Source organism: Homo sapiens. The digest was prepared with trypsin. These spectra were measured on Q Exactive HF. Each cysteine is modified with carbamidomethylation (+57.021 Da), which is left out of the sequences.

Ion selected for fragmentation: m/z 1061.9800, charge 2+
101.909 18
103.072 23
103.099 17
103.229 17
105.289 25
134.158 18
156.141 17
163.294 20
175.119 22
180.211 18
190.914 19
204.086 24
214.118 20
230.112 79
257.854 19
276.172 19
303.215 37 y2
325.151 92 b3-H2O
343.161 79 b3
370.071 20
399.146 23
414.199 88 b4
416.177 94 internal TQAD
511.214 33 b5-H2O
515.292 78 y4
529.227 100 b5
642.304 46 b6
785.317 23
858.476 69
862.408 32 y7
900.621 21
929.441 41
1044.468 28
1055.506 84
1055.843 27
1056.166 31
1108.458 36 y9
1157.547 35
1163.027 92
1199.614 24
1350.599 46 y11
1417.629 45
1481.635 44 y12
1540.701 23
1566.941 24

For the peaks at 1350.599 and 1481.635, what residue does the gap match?
Here the gap is 131.036, a match for methionine (M) with its residue mass of 131.040.

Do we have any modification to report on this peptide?
Yes, this peptide has acetylation on the N-terminus and oxidation on M13.

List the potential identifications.
(ac)-ATQADLMELDMAM(ox)EPDRK
Confidence: fairly confident, 95%

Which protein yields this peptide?
Catenin beta-1 (CTNNB1, P35222), residues 2 to 19.

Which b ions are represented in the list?
b3, b4, b5 and b6.